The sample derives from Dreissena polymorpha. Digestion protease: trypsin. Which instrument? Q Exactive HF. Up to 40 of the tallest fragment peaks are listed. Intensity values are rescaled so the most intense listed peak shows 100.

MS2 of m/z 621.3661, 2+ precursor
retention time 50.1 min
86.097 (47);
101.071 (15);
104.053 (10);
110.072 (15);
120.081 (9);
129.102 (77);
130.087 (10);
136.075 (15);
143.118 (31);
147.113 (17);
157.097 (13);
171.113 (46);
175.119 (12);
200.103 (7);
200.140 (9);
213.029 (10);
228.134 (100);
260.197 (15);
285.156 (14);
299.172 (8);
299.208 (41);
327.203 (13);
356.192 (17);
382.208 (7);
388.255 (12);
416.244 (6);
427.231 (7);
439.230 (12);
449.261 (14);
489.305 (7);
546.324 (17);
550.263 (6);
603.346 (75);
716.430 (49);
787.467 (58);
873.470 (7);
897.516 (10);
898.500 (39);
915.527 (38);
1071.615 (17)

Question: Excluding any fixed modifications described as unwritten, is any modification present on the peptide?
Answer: Negative.

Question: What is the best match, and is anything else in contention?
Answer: VAGVQALGGTGALK
Probability: 99%

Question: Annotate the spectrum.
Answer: 86.097 imm L/I, 101.071 imm Q, 129.102 y(1)-18, 130.087 y(1)-17, 143.118 a(2), 147.113 y(1), 157.097 int(GV), 171.113 b(2), 200.103 int(QA), 200.140 a(3), 228.134 b(3), 260.197 y(2), 285.156 int(GVQ), 299.172 int(VQA), 299.208 a(4), 327.203 b(4), 356.192 int(AGVQ), 388.255 y(4), 449.261 y(10)-18(2+), 489.305 y(5), 546.324 y(6), 603.346 y(7), 716.430 y(8), 787.467 y(9), 897.516 y(10)-18, 898.500 y(10)-17, 915.527 y(10), 1071.615 y(12)

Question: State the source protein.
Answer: Aspartate aminotransferase (DPMN_164092, A0A9D4ESB0), residues 99 to 112; the same sequence is also encoded elsewhere (other genes: 1).

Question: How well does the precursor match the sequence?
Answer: The calculated m/z equals 621.3642; accordingly, the error equals +3.0 ppm.

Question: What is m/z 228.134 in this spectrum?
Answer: m/z 228.134 is b(3): the first 3 residues (VAG), charge 1+.

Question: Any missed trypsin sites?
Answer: There are none.